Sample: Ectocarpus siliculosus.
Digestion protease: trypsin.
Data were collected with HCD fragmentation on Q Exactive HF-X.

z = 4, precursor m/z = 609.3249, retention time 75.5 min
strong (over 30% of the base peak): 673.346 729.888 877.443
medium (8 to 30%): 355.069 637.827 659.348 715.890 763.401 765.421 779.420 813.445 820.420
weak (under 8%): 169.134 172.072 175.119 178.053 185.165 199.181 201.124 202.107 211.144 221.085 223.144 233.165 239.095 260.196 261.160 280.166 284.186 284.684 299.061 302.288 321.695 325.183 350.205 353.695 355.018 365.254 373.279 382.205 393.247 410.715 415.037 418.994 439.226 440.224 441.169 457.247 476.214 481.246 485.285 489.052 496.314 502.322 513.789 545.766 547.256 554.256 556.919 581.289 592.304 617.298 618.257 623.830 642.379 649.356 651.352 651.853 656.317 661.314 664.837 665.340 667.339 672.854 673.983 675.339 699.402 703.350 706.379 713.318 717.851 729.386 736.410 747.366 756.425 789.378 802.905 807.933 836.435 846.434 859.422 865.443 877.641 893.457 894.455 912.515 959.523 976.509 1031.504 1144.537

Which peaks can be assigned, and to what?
{"b13++": 729.89, "b12++": 673.35, "y9": 877.44, "y9-CH4SO": 813.45, "b14++": 779.42, "b11++": 637.83, "y8": 820.42, "y7": 763.40, "y6": 706.38, "y2": 260.20, "b15++": 807.93, "y7++": 382.21, "y4": 502.32, "y8-CH4SO": 756.43, "b8++": 481.25, "y7-CH4SO": 699.40, "b10++": 581.29, "y8++": 410.72, "y3": 373.28, "y9++": 439.23, "int LF": 261.16, "y5": 649.36, "b16++": 836.44, "y6++": 353.70, "b9++": 545.77, "y10": 976.51, "int LF-CO": 233.17, "y7-CH4SO++": 350.21, "b18++": 893.46, "b12-NH3++ isotope": 665.34, "y6-CH4SO++": 321.70, "y6-CH4SO": 642.38, "int GGG": 172.07, "b12-NH3++": 664.84, "b20++": 1031.50, "b10-NH3": 1144.54, "y10-CH4SO": 912.52, "y5++": 325.18}

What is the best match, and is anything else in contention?
GLFDTRRDEALALVGGGGM[+15.9949]ELLK (very strong)